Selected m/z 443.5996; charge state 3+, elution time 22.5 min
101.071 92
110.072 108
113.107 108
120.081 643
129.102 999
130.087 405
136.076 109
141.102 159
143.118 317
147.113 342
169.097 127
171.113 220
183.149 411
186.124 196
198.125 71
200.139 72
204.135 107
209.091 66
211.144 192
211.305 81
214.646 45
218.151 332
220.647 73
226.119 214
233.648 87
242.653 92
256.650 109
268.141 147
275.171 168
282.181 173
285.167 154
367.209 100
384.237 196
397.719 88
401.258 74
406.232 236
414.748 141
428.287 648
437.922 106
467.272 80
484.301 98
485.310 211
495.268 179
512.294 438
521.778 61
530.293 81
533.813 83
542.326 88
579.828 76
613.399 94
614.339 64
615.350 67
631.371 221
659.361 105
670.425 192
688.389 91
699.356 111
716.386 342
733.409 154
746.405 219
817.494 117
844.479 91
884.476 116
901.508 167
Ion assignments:
147.113	y1
218.151	y2
428.287	y4
214.646	y4(2+)
613.399	y5
670.425	y6
817.494	y7
285.167	b2
384.237	b3
512.294	b4
256.650	b4(2+)
659.361	b5
716.386	b6
901.508	b7
129.102	y1-18
130.087	y1-17
200.139	y2-18
268.141	b2-17
367.209	b3-17
495.268	b4-17
699.356	b6-17
884.476	b7-17
101.071	a1
484.301	a4
631.371	a5
688.389	a6
437.922	p-17(3+)
183.149	internal-PI-28
211.144	internal-PI
282.181	internal-PIA
120.081	immonium F
Plausible peptides: {"QRVQFGK(+57.02)PIAK": "good"}
Modified residues: carbamidomethylation on K7 | Molecular formula: C60H101N19O15 | Calculated mass: 1327.7725 Da | Share of listed intensity explained: 64% | Backbone bonds with an ion: 8 of 10 | From protein: Acyl-CoA dehydrogenase, short-chain specific (acdB, Q188I5) | Organism: Clostridioides difficile | Stretches of unproven order: Q1-R2, P8-I9

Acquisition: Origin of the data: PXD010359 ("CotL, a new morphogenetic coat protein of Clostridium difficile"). Derived from Clostridioides difficile 630. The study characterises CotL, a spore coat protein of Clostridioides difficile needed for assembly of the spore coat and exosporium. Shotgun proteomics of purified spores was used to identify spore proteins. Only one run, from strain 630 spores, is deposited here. Experimental condition: strain: 630; material: spores; extract: total spore proteins, urea 8 M. The protease here was trypsin. The mass spectrometer used was Q Exactive HF, with HCD as the fragmentation method.